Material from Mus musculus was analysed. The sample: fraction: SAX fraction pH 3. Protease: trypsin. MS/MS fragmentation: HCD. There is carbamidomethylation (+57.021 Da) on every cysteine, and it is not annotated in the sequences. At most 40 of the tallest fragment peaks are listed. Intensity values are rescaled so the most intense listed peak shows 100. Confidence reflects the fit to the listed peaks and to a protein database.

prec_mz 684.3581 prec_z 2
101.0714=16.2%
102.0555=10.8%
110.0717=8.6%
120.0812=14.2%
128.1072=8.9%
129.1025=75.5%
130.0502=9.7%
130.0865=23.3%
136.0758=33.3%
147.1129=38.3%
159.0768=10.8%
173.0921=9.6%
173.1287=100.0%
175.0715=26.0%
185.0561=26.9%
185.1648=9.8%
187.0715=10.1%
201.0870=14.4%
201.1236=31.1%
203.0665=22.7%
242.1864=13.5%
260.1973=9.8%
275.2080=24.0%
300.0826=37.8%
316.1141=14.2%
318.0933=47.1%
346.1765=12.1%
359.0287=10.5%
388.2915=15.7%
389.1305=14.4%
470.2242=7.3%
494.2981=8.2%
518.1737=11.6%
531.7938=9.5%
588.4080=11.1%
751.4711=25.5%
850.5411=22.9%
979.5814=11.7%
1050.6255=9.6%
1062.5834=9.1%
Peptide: DSDAEVYSIIKK, confident
Modified residues: none
Theoretical neutral mass: 1366.6980 Da
Intensity explained: 84%
Cleavages seen: 9 of 11
Order taken from the database: D1-S2, S8-I9
What each peak is: 102.0555: E immonium, 129.1025: y1-H2O, 130.0865: y1-NH3, 136.0758: Y immonium, 147.1129: y1, 159.0768: internal DA-CO, 173.0921: internal AE-CO, 173.1287: internal SI-CO, 175.0715: a2, 185.0561: b2-H2O, 187.0715: internal DA, 201.0870: internal AE, 201.1236: internal SI, 203.0665: b2, 242.1864: internal IK, 275.2080: y2, 300.0826: b3-H2O, 316.1141: internal DAE, 318.0933: b3, 388.2915: y3, 389.1305: b4, 518.1737: b5, 588.4080: y5, 751.4711: y6, 850.5411: y7, 979.5814: y8, 1050.6255: y9